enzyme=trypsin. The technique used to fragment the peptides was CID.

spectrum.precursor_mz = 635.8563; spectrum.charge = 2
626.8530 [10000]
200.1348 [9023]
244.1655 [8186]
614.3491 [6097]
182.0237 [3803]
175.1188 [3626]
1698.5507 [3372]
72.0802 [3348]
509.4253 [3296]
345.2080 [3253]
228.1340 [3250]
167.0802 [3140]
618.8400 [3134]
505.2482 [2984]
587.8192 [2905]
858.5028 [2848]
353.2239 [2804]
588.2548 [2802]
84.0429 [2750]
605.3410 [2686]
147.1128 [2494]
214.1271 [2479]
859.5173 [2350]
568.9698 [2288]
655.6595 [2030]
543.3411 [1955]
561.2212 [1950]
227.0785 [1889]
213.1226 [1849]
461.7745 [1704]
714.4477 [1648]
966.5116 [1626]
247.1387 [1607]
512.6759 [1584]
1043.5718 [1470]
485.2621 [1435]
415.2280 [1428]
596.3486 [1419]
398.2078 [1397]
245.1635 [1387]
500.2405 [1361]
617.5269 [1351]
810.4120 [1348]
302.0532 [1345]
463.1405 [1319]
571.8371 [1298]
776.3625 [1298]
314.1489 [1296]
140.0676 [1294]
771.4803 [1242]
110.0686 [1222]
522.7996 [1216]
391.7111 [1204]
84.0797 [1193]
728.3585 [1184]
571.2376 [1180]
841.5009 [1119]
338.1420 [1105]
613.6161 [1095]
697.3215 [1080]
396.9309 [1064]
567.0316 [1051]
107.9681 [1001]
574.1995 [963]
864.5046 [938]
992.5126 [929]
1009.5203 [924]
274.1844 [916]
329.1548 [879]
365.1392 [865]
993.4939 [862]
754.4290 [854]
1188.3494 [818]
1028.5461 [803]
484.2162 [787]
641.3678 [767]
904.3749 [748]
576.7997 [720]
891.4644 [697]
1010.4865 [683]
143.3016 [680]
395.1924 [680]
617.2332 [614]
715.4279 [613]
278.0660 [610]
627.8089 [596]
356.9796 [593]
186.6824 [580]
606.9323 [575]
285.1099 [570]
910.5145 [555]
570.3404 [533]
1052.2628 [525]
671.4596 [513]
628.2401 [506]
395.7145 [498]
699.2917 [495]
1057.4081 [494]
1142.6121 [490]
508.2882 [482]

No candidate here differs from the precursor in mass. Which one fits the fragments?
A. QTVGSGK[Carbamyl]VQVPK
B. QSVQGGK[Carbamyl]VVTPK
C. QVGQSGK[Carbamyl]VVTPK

Answer: C
The number of matched b and y ions is 3 for A, 9 for B and 12 for C.

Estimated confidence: 90%
What each peak is:
626.8530	prec-18^2
244.1655	y2
72.0802	immonium V
345.2080	y3
228.1340	b2
858.5028	y8
84.0429	immonium Q-17
147.1128	y1
543.3411	y5
714.4477	y6
1043.5718	y10
415.2280	internal SGK[Carbamyl]V
500.2405	b5
810.4120	b8-17
571.8371	y11^2
771.4803	y7
84.0797	immonium K-17
728.3585	b7